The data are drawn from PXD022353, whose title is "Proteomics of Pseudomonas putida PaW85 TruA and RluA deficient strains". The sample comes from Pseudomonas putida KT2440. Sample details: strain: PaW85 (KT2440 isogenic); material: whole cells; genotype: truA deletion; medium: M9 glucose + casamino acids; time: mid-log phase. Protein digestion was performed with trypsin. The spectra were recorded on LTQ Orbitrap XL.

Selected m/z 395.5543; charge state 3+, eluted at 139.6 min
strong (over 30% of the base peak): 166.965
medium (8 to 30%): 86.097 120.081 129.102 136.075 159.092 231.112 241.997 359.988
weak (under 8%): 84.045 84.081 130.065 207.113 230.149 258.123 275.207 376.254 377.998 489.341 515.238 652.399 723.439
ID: QFWAYLTKK
Reliability: almost certain
Next best: none
Elemental formula: C59H85N13O13
Calculated mass: 1183.6390 Da
Mass error: +1.8 ppm
Matched intensity: 41%
Bond coverage: 5 of 8
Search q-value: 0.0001
From protein: Probable malate:quinone oxidoreductase 1 (mqo1, Q88PU7)
Measured neutral mass: 1183.641 Da
Order not shown by the fragments: Q1-W3
Assignments:
84.045 imm(Q-NH3)
84.081 imm(K-NH3)
86.097 imm(L/I)
120.081 imm(F)
129.102 y1-H2O
136.075 imm(Y)
159.092 imm(W)
258.123 b2-H2O
275.207 y2
376.254 y3
489.341 y4
515.238 b4-H2O
652.399 y5
723.439 y6